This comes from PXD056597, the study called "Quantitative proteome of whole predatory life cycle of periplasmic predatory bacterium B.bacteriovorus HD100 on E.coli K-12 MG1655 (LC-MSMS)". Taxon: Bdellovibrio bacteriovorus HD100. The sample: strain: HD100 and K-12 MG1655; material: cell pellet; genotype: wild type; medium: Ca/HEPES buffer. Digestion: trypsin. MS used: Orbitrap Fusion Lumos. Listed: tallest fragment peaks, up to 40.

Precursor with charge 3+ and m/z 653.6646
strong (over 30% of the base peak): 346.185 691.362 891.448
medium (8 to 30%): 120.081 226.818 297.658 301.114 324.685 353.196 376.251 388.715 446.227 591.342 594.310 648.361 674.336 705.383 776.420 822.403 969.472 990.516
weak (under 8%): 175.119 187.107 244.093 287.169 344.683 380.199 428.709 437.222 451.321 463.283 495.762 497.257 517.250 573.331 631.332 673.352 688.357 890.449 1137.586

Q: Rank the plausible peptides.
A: (tmtpro)-ASQGGADVFMPPANHR
Chance of being right: 99%

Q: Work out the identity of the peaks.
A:
691.362 y6
891.448 b7
346.185 y6 2+
594.310 y5
969.472 y8
822.403 y7
990.516 b8
591.342 b3
705.383 b5
674.336 y6-NH3
120.081 imm. F
301.114 internal GGAD
376.251 b1
776.420 b6
648.361 b4
297.658 y5 2+
463.283 b2
1137.586 b9
175.119 y1
631.332 b4-NH3
517.250 internal PPANH
244.093 internal GAD
688.357 b5-NH3
497.257 y4
573.331 b3-H2O

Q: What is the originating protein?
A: Putative secreted nuclease (Bd3507, Q6MHN3), residues 205 to 220.

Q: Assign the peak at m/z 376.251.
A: That's b1 at m/z 376.251, in other words the first residue (A), charge 1+.

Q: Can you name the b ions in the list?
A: b1, b2, b3, b4, b5, b6, b7, b8 and b9.